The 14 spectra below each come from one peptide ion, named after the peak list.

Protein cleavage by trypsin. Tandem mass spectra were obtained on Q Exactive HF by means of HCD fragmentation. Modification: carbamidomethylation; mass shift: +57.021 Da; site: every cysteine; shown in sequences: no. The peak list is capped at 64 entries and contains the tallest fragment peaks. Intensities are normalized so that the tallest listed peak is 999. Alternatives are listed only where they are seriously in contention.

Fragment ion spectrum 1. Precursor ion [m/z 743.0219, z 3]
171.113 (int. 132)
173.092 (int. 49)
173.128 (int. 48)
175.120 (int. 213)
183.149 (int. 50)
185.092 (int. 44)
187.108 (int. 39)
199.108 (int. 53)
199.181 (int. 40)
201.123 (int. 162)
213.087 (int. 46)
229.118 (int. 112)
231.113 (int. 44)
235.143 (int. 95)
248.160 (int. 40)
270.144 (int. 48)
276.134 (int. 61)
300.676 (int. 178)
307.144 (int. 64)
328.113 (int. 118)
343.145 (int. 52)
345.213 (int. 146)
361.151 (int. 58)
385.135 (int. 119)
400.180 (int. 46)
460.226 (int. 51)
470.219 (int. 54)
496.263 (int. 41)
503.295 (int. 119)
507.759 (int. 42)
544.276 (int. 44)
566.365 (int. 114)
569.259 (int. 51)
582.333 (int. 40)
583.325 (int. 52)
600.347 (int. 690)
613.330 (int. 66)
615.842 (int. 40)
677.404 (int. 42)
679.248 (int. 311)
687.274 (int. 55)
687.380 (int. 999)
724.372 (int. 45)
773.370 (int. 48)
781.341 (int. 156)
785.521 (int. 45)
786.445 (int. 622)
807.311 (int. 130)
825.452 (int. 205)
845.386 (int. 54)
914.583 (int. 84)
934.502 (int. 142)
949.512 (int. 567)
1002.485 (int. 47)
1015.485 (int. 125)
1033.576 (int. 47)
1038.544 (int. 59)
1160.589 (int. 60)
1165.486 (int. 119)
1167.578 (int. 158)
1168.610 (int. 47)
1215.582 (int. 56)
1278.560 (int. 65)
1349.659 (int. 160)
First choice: SGDSSYLAGPDDIYVSPSQIR (0.90)
Modified residues: none; Molecular formula: C96H147N25O36; Calculated monoisotopic mass: 2226.0441 Da; Intensity explained: 57%; Bond coverage: 8 of 20
Peak annotations:
m/z 175.12: y1+
m/z 185.09: int. SP
m/z 187.11: int. VS
m/z 201.12: int. DI-CO
m/z 213.09: int. PD
m/z 229.12: int. DI
m/z 300.68: y5++
m/z 328.11: int. PDD
m/z 385.14: int. GPDD
m/z 503.30: y4+
m/z 582.33: y5-H2O+
m/z 583.33: y5-NH3+
m/z 600.35: y5+
m/z 687.38: y6+
m/z 781.34: b8+
m/z 786.45: y7+
m/z 949.51: y8+
m/z 1160.59: y10-NH3+
m/z 1165.49: b12+
m/z 1278.56: b13+

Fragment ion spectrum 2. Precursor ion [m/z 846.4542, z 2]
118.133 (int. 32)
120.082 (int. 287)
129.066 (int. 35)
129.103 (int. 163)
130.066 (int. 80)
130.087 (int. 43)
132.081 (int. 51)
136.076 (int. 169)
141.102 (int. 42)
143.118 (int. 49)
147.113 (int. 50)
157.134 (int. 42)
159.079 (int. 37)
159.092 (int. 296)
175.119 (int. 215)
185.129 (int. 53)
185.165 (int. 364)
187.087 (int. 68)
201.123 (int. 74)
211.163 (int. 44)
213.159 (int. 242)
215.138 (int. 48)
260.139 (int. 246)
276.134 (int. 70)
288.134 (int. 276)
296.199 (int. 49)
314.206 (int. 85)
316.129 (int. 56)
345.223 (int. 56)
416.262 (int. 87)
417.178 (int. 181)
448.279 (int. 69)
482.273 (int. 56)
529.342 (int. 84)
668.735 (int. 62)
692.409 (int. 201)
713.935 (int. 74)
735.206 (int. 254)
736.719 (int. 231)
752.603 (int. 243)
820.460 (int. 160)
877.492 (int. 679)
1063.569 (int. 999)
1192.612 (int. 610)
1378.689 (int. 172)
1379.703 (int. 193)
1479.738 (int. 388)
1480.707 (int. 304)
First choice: IVTWEWGQYLAGLR (0.99)
Modified residues: none; Molecular formula: C81H118N20O20; Calculated monoisotopic mass: 1690.8831 Da; Intensity explained: 73%; Bond coverage: 11 of 13
Peak annotations:
m/z 129.07: int. AG
m/z 136.08: immonium Y
m/z 157.13: int. LA-CO
m/z 159.09: immonium W
m/z 175.12: y1+
m/z 185.13: int. LA
m/z 185.17: a2+
m/z 201.12: int. VT
m/z 213.16: b2+
m/z 260.14: int. TW-CO
m/z 288.13: int. TW
m/z 296.20: b3-H2O+
m/z 314.21: b3+
m/z 316.13: int. WE
m/z 345.22: y3+
m/z 416.26: y4+
m/z 417.18: int. TWE
m/z 482.27: b4-H2O+
m/z 529.34: y5+
m/z 692.41: y6+
m/z 820.46: y7+
m/z 877.49: y8+
m/z 1063.57: y9+
m/z 1192.61: y10+
m/z 1378.69: y11+
m/z 1379.70: y11+ M+1
m/z 1479.74: y12+

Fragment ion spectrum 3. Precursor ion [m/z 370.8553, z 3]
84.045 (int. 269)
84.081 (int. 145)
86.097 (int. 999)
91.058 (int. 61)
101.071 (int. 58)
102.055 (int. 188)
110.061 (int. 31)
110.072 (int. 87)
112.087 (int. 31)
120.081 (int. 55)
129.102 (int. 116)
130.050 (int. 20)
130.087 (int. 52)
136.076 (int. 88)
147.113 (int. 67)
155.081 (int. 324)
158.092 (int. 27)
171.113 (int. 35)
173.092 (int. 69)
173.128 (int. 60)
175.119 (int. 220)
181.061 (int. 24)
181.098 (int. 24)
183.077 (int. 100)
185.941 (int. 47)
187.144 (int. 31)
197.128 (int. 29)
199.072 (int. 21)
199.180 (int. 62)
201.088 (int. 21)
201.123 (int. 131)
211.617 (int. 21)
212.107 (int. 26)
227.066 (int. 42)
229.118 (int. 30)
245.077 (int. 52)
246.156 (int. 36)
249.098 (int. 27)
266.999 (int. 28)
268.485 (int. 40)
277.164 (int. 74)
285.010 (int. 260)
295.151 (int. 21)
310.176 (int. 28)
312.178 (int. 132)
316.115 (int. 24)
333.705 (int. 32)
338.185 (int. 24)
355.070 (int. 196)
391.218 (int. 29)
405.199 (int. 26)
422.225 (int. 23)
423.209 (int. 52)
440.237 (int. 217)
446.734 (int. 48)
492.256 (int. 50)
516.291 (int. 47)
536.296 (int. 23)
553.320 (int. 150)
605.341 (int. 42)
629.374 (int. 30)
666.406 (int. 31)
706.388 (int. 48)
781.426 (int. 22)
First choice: EAEDLLQHR (0.99)
Modified residues: none; Molecular formula: C46H75N15O17; Calculated monoisotopic mass: 1109.5465 Da; Intensity explained: 60%; Bond coverage: 7 of 8
Peak annotations:
m/z 84.05: immonium E-H2O
m/z 86.10: immonium L/I
m/z 101.07: immonium Q
m/z 102.06: a1+
m/z 110.07: immonium H
m/z 112.09: immonium R-NH3
m/z 158.09: y1-NH3+
m/z 173.09: a2+
m/z 175.12: y1+
m/z 183.08: b2-H2O+
m/z 201.09: b2+
m/z 201.12: int. DL-CO
m/z 212.11: y3-NH3++
m/z 227.07: int. ED-H2O
m/z 229.12: int. DL
m/z 245.08: int. ED
m/z 277.16: y4++
m/z 295.15: y2-NH3+
m/z 312.18: y2+
m/z 316.12: int. AED
m/z 333.71: y5++
m/z 391.22: y6++
m/z 422.23: y3-H2O+
m/z 423.21: y3-NH3+
m/z 440.24: y3+
m/z 446.73: y7-H2O++
m/z 536.30: y4-NH3+
m/z 553.32: y4+
m/z 666.41: y5+
m/z 781.43: y6+

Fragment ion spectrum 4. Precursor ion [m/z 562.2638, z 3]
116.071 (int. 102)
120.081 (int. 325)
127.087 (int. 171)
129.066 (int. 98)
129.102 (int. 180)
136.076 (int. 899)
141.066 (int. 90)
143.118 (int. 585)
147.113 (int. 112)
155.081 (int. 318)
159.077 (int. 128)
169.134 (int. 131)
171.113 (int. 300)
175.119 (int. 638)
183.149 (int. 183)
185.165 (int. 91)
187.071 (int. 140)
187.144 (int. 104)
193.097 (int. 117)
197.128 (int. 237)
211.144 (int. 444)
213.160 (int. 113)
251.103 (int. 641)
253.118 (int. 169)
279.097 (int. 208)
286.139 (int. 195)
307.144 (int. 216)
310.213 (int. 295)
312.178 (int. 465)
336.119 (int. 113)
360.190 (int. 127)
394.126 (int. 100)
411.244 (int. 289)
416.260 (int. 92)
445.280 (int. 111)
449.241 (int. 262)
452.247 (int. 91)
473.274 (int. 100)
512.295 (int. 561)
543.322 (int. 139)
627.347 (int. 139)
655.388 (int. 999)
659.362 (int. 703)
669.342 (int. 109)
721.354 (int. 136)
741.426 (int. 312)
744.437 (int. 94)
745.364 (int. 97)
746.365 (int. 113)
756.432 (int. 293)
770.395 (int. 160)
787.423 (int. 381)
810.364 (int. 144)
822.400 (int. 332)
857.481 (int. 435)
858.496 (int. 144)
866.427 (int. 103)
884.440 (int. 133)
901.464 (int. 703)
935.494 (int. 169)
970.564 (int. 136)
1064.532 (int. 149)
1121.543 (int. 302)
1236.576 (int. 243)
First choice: VADYDGYNQFTVHR (0.99)
Modified residues: none; Molecular formula: C75H105N21O24; Calculated monoisotopic mass: 1683.7641 Da; Intensity explained: 52%; Bond coverage: 12 of 13
Peak annotations:
m/z 120.08: immonium F
m/z 136.08: immonium Y
m/z 143.12: a2+
m/z 159.08: int. AD-CO
m/z 171.11: b2+
m/z 175.12: y1+
m/z 187.07: int. AD
m/z 251.10: int. DY-CO
m/z 279.10: int. DY
m/z 286.14: b3+
m/z 312.18: y2+
m/z 336.12: int. YDG
m/z 394.13: int. DYD
m/z 411.24: y3+
m/z 512.30: y4+
m/z 659.36: y5+
m/z 770.40: y6-NH3+
m/z 787.42: y6+
m/z 884.44: y7-NH3+
m/z 901.46: y7+
m/z 1064.53: y8+
m/z 1121.54: y9+
m/z 1236.58: y10+

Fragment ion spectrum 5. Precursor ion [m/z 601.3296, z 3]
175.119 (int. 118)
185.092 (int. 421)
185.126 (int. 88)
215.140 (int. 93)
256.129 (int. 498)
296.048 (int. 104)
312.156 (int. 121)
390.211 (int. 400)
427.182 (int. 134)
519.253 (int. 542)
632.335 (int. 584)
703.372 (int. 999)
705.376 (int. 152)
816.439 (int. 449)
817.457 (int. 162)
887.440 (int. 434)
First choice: YPVDDLLAVLALESQR (0.90)
Modified residues: none; Molecular formula: C81H132N20O26; Calculated monoisotopic mass: 1800.9622 Da; Intensity explained: 65%; Bond coverage: 6 of 15
Peak annotations:
m/z 175.12: y1+
m/z 185.13: int. LA
m/z 312.16: int. PVD
m/z 390.21: y3+
m/z 427.18: int. PVDD
m/z 519.25: y4+
m/z 632.34: y5+
m/z 703.37: y6+
m/z 887.44: b8+

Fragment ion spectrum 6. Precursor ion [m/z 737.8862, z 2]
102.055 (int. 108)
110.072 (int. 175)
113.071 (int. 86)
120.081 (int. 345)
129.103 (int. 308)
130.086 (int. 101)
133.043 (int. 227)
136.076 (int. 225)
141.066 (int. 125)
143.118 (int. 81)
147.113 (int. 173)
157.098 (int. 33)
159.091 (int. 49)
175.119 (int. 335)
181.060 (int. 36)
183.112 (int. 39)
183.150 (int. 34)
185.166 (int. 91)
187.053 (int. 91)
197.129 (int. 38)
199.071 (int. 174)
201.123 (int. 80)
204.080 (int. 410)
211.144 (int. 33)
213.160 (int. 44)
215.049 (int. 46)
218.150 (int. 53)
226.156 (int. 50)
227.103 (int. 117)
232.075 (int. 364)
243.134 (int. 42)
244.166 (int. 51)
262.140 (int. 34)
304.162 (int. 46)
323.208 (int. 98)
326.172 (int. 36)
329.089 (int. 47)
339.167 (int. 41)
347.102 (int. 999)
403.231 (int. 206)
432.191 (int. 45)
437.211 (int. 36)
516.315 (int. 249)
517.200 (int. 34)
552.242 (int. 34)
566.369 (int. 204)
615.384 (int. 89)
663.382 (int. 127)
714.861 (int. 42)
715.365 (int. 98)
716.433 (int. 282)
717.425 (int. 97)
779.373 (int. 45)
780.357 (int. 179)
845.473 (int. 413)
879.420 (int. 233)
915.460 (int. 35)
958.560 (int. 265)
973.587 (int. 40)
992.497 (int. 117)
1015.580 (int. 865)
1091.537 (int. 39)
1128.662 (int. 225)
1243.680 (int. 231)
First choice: CADLGLETVLVER (0.99)
Modified residues: only the fixed ones; Molecular formula: C62H107N17O22S; Calculated monoisotopic mass: 1473.7497 Da; Intensity explained: 58%; Bond coverage: 11 of 12
Peak annotations:
m/z 102.06: immonium E
m/z 133.04: a1+
m/z 175.12: y1+
m/z 183.11: int. TV-H2O
m/z 185.17: int. VL-CO
m/z 201.12: int. TV
m/z 204.08: a2+
m/z 213.16: int. VL
m/z 232.08: b2+
m/z 243.13: int. LE
m/z 304.16: y2+
m/z 329.09: b3-H2O+
m/z 347.10: b3+
m/z 403.23: y3+
m/z 516.32: y4+
m/z 615.38: y5+
m/z 716.43: y6+
m/z 845.47: y7+
m/z 958.56: y8+
m/z 1015.58: y9+
m/z 1128.66: y10+
m/z 1243.68: y11+

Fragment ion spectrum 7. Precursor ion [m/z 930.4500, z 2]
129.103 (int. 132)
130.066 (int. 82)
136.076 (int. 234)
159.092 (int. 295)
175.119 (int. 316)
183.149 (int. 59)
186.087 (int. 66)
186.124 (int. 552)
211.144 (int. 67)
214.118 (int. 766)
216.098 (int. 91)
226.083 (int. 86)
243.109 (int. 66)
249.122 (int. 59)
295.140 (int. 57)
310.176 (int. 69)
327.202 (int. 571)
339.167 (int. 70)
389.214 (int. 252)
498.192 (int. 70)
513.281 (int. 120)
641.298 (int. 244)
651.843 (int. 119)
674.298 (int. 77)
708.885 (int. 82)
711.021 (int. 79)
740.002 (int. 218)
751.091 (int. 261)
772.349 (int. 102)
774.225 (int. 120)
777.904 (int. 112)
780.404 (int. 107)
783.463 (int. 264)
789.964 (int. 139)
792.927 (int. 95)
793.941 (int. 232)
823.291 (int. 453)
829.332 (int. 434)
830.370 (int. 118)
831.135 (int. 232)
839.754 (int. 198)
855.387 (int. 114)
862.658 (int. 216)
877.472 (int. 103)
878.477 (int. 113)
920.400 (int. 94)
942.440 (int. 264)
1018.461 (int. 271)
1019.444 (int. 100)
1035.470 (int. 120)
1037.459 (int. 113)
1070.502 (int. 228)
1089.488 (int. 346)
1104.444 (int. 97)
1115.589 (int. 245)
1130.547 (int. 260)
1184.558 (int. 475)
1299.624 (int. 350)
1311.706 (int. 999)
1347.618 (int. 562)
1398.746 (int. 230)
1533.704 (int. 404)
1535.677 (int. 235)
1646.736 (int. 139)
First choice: NVLWYNQLGMHDVDR (0.99)
Modified residues: none; Molecular formula: C82H122N24O24S; Calculated monoisotopic mass: 1858.8785 Da; Intensity explained: 40%; Bond coverage: 10 of 14
Peak annotations:
m/z 136.08: immonium Y
m/z 159.09: immonium W
m/z 175.12: y1+
m/z 186.12: a2+
m/z 214.12: b2+
m/z 310.18: b3-NH3+
m/z 327.20: b3+
m/z 389.21: y3+
m/z 513.28: b4+
m/z 641.30: y5+
m/z 674.30: y11++
m/z 772.35: y6+
m/z 942.44: y8+
m/z 1070.50: y9+
m/z 1184.56: y10+
m/z 1347.62: y11+
m/z 1533.70: y12+

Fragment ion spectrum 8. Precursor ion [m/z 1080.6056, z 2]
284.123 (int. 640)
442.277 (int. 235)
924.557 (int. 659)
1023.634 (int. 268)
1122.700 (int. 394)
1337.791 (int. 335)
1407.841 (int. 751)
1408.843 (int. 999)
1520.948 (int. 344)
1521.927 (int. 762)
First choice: DQPADLLADVVVANILAGPLR (0.90)
Modified residues: none; Molecular formula: C96H162N26O30; Calculated monoisotopic mass: 2159.1950 Da; Intensity explained: 73%; Bond coverage: 5 of 20
Peak annotations:
m/z 284.12: int. PAD
m/z 442.28: y4+
m/z 924.56: y9+
m/z 1023.63: y10+
m/z 1122.70: y11+
m/z 1407.84: y14+
m/z 1408.84: y14+ M+1

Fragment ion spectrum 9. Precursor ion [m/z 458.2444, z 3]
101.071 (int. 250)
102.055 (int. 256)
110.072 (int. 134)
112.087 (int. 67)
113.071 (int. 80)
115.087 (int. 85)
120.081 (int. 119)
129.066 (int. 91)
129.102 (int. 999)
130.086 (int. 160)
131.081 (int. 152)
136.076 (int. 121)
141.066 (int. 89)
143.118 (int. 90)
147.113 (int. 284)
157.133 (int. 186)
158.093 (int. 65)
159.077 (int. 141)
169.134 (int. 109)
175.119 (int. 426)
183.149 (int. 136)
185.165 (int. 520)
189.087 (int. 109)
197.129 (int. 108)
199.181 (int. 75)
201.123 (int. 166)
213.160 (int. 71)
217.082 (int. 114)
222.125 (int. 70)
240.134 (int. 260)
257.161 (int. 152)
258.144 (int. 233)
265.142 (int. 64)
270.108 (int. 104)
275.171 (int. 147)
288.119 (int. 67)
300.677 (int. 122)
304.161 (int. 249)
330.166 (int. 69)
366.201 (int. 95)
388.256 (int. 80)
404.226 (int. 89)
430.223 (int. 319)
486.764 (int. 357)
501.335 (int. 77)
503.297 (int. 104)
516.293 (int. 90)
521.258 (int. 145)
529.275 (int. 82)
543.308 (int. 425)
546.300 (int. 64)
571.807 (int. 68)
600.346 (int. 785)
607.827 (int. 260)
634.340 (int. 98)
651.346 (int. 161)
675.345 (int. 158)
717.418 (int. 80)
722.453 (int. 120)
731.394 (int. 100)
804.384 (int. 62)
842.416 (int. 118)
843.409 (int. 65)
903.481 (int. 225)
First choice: ASELLGGVRGEER (0.99)
Modified residues: none; Molecular formula: C56H97N19O21; Calculated monoisotopic mass: 1371.7106 Da; Intensity explained: 30%; Bond coverage: 7 of 12
Peak annotations:
m/z 102.06: immonium E
m/z 112.09: immonium R-NH3
m/z 131.08: a2+
m/z 141.07: b2-H2O+
m/z 158.09: y1-NH3+
m/z 159.08: b2+
m/z 175.12: y1+
m/z 270.11: b3-H2O+
m/z 288.12: b3+
m/z 304.16: y2+
m/z 330.17: int. SEL
m/z 430.22: y8++
m/z 486.76: y9++
m/z 543.31: y10++
m/z 607.83: y11++
m/z 651.35: y12++
m/z 842.42: y8-NH3+

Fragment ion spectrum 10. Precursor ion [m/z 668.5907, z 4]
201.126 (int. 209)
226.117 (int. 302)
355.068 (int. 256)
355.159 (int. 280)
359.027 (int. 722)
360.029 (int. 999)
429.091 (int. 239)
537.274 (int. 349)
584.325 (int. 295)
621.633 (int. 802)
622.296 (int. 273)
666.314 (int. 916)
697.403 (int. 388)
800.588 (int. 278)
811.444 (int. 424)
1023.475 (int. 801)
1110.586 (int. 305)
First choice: AHYVLLNVEAPQEAIDELETNFR (0.90)
Modified residues: none; Molecular formula: C119H183N31O39; Calculated monoisotopic mass: 2670.3289 Da; Intensity explained: 52%; Bond coverage: 7 of 22
Peak annotations:
m/z 226.12: int. PQ
m/z 355.16: int. PQE
m/z 537.27: y4+
m/z 584.33: b5+
m/z 666.31: y5+
m/z 697.40: b6+
m/z 811.44: b7+
m/z 1023.48: y8+
m/z 1110.59: b10+

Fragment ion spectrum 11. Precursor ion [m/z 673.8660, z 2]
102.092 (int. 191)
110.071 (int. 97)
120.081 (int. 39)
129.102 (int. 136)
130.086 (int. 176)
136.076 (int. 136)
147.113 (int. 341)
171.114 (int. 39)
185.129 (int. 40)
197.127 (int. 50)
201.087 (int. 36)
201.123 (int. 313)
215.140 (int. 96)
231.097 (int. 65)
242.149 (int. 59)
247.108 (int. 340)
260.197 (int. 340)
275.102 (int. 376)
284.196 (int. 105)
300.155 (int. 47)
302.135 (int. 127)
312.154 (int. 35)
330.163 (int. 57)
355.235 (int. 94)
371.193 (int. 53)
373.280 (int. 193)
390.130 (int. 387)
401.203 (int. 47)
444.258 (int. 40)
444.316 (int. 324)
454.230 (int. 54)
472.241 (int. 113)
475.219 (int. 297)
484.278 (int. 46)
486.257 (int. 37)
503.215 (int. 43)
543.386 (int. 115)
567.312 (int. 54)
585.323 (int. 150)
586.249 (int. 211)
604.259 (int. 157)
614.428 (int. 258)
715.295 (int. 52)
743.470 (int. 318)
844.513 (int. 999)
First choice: [Gln->pyro-Glu]-QYDITEAVALLK (0.99)
Modified residues: cyclisation to pyroglutamate on the N-terminus; Molecular formula: C62H99N13O20; Calculated monoisotopic mass: 1345.7129 Da; Intensity explained: 84%; Bond coverage: 10 of 11
Peak annotations:
m/z 129.10: y1-H2O+
m/z 130.09: y1-NH3+
m/z 136.08: immonium Y
m/z 147.11: y1+
m/z 171.11: int. AV
m/z 185.13: int. AL
m/z 197.13: int. IT-H2O
m/z 201.09: int. EA
m/z 215.14: int. IT
m/z 231.10: int. TE
m/z 242.15: int. AVA
m/z 247.11: a2+
m/z 260.20: y2+
m/z 275.10: b2+
m/z 284.20: int. VAL
m/z 300.16: int. EAV
m/z 302.14: int. TEA
m/z 312.15: int. DIT-H2O
m/z 330.16: int. DIT
m/z 355.24: int. AVAL
m/z 371.19: int. EAVA
m/z 373.28: y3+
m/z 390.13: b3+
m/z 401.20: int. TEAV
m/z 444.32: y4+
m/z 475.22: a4+
m/z 503.22: b4+
m/z 543.39: y5+
m/z 586.25: b5-H2O+
m/z 604.26: b5+
m/z 614.43: y6+
m/z 715.30: b6-H2O+
m/z 743.47: y7+
m/z 844.51: y8+

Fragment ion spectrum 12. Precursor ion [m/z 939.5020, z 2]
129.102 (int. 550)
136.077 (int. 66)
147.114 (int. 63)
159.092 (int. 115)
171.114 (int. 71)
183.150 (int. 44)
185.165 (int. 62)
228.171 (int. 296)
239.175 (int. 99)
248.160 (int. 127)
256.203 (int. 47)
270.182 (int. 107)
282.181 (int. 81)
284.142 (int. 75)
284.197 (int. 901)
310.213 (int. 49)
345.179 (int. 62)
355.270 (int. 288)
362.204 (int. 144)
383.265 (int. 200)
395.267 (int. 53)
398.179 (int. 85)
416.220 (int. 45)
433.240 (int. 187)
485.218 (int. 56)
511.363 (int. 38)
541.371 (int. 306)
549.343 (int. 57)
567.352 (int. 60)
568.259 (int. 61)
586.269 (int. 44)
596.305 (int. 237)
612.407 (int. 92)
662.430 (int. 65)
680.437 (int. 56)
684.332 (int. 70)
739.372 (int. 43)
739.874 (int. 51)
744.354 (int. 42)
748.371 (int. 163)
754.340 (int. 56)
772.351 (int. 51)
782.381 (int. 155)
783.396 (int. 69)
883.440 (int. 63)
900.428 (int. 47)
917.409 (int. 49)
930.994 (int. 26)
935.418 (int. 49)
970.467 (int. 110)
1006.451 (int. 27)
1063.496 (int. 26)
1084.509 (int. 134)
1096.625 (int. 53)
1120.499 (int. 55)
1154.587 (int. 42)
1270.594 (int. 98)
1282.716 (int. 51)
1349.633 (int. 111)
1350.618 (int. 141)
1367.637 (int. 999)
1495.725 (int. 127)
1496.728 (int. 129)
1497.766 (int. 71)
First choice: LGIVKPWNSTWYANTK (0.99)
Modified residues: none; Molecular formula: C89H132N22O23; Calculated monoisotopic mass: 1876.9836 Da; Intensity explained: 78%; Bond coverage: 14 of 15
Peak annotations:
m/z 129.10: y1-H2O+
m/z 136.08: immonium Y
m/z 147.11: y1+
m/z 159.09: immonium W
m/z 171.11: b2+
m/z 228.17: int. VK
m/z 248.16: y2+
m/z 256.20: a3+
m/z 270.18: int. GIV
m/z 284.14: int. PW
m/z 284.20: b3+
m/z 345.18: y3-NH3+
m/z 355.27: a4+
m/z 362.20: y3+
m/z 383.27: b4+
m/z 416.22: y4-NH3+
m/z 433.24: y4+
m/z 485.22: int. PWNS
m/z 511.36: b5+
m/z 596.31: y5+
m/z 684.33: y11++
m/z 739.37: y12-H2O++
m/z 739.87: y12-H2O++ M+1
m/z 748.37: y12++
m/z 782.38: y6+
m/z 883.44: y7+
m/z 930.99: precursor-NH3++
m/z 970.47: y8+
m/z 1084.51: y9+
m/z 1096.63: b10+
m/z 1270.59: y10+
m/z 1282.72: b11+
m/z 1349.63: y11-H2O+
m/z 1350.62: y11-NH3+
m/z 1367.64: y11+
m/z 1495.73: y12+
m/z 1496.73: y12+ M+1

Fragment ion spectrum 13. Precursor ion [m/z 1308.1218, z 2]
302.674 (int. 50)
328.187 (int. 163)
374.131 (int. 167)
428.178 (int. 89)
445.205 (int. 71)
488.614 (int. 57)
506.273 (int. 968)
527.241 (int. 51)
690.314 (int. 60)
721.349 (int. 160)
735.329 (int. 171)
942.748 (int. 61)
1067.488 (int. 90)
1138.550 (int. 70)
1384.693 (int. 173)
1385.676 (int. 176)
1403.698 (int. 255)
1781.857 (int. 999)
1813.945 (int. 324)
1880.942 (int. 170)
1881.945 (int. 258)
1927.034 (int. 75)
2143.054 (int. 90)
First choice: DSNGVYVVPAFTGLGAPYWDPYAR (0.90)
Modified residues: none; Molecular formula: C123H171N29O35; Calculated monoisotopic mass: 2614.2492 Da; Intensity explained: 68%; Bond coverage: 7 of 23
Peak annotations:
m/z 374.13: b4+
m/z 506.27: y4+
m/z 735.33: b7+
m/z 1067.49: y8+
m/z 1138.55: y9+
m/z 1403.70: b14-NH3+
m/z 1781.86: y16+
m/z 1880.94: y17+
m/z 1881.95: y17+ M+1
m/z 2143.05: y19+

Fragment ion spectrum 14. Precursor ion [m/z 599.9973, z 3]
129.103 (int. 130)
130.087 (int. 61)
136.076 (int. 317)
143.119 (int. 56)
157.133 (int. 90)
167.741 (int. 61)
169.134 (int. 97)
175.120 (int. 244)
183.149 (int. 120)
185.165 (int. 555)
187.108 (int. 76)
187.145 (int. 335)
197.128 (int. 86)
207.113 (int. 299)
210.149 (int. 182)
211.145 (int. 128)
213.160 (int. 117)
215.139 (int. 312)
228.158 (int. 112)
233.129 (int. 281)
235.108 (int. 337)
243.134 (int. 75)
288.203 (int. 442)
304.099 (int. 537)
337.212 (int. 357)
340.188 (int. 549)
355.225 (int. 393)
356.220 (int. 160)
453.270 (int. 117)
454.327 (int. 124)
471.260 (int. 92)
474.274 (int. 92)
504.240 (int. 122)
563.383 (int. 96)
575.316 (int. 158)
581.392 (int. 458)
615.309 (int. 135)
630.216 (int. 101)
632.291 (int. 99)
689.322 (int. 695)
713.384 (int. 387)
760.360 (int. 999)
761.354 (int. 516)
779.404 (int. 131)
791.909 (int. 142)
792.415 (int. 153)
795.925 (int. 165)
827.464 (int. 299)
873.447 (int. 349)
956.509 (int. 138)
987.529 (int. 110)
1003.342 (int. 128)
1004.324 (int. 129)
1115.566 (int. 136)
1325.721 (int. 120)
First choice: VIPYPIEIIAGQEEAR (0.99)
Modified residues: none; Molecular formula: C82H132N20O25; Calculated monoisotopic mass: 1796.9672 Da; Intensity explained: 40%; Bond coverage: 9 of 15
Peak annotations:
m/z 136.08: immonium Y
m/z 175.12: y1+
m/z 185.17: a2+
m/z 213.16: b2+
m/z 340.19: int. PIE
m/z 356.22: int. IEI
m/z 453.27: int. PIEI
m/z 471.26: int. IPYP
m/z 504.24: y4+
m/z 632.29: y5+
m/z 689.32: y6+
m/z 713.38: int. PYPIEI
m/z 760.36: y7+
m/z 873.45: y8+
m/z 1115.57: y10+
m/z 1325.72: y12+